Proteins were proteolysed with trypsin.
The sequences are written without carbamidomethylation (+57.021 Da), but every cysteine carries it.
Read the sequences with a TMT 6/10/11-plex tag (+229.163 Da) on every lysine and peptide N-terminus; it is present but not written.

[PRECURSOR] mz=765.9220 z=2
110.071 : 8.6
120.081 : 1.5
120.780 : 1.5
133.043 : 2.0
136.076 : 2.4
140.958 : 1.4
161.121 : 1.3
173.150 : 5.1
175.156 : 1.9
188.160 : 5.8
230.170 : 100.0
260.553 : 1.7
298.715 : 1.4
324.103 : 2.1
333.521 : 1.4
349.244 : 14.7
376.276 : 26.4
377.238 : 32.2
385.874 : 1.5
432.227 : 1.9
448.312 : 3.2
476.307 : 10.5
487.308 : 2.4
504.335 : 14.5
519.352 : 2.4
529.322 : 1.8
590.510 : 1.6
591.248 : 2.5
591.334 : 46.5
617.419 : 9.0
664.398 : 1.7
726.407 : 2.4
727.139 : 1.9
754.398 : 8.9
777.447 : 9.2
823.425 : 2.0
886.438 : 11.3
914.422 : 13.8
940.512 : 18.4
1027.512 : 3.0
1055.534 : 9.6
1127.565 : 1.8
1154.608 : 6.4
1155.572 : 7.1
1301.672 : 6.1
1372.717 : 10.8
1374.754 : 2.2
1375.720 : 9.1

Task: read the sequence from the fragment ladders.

The precursor's neutral mass is 1529.829 Da, given m/z 765.9220 and charge 2+.

From a start of water plus a proton (19.018), the y ions read from the C-terminal end:
y1 376.276: +357.258 = K(+229.16)
y2 504.335: +128.059 = Q
y3 617.419: +113.084 = L/I
y4 777.447: +160.028 = C(+57.02)
y5 940.512: +163.065 = Y
y6 1055.534: +115.022 = D
y7 1154.608: +99.074 = V
How far from the last y ion to MH+? 376.23 = F with the terminal +229.16

With a proton (1.007) as the starting point, the b ladder from the N-terminus reads:
b1 377.238: +376.231 = F with the terminal +229.16
b2 476.307: +99.069 = V
b3 591.334: +115.027 = D
b4 754.398: +163.064 = Y
b5 914.422: +160.024 = C(+57.02)
b6 1027.512: +113.090 = L/I
b7 1155.572: +128.060 = Q
Final b -> MH+ less water: 357.25 = K(+229.16)

Matched peptide: FVDYCLQK. Calculated mass: 1529.832 Da. Caveat: nothing in these steps tells L from I.

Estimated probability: 99%
Annotation:
230.17  cleaved tag
591.33  b(3)+
377.24  b(1)+
376.28  y(1)+
940.51  y(5)+
349.24  a(1)+
504.34  y(2)+
914.42  b(5)+
886.44  a(5)+
476.31  b(2)+
1055.53  y(6)+
777.45  y(4)+
617.42  y(3)+
754.40  b(4)+
1155.57  b(7)+
1154.61  y(7)+
448.31  a(2)+
1027.51  b(6)+
136.08  Imm-Y
726.41  a(4)+
487.31  y(2)-NH3+
324.10  internal YC
133.04  Imm-C(cam)
120.08  Imm-F